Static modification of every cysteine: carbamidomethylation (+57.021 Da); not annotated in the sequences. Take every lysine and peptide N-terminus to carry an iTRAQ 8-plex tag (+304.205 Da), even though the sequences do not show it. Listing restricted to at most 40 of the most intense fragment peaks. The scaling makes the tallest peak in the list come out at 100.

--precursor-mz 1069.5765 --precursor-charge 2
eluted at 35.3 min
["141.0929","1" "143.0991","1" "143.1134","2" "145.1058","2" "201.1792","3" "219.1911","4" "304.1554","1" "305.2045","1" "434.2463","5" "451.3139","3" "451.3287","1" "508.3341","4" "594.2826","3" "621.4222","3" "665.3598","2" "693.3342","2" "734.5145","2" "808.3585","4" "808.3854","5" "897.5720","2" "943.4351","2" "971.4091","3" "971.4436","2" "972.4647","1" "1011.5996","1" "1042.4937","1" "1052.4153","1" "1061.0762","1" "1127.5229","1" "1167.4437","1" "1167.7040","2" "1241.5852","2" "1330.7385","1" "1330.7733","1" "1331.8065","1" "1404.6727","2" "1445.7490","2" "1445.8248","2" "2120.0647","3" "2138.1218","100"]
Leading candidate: ECVDYVGNYLLGK (prob. 0.99)
Precursor mass error: +2.1 ppm | Share of listed intensity explained: 19% | Backbone bonds with an ion: 9 of 12 | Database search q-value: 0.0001 | Precursor neutral mass: 2137.138 Da | Residues whose order the peaks leave open: E1-C2, V3-D4, V6-G7
Marked peaks:
- y(1), 451.3139
- y(2), 508.3341
- b(2), 594.2826
- y(3), 621.4222
- a(3), 665.3598
- y(4), 734.5145
- b(4), 808.3854
- y(5), 897.5720
- b(5), 971.4436
- y(6), 1011.5996
- p-NH3^2+, 1061.0762
- b(7), 1127.5229
- y(8), 1167.7040
- b(8), 1241.5852
- y(9), 1330.7733

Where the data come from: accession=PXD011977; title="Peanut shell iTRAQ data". The sample originates from Arachis hypogaea. Experimental condition: run type: fraction series; material: shell; extract: high-pH reversed-phase peptide fraction; itraq channels: mixed treatment conditions. The digest was prepared with trypsin. Data were collected on TripleTOF 5600.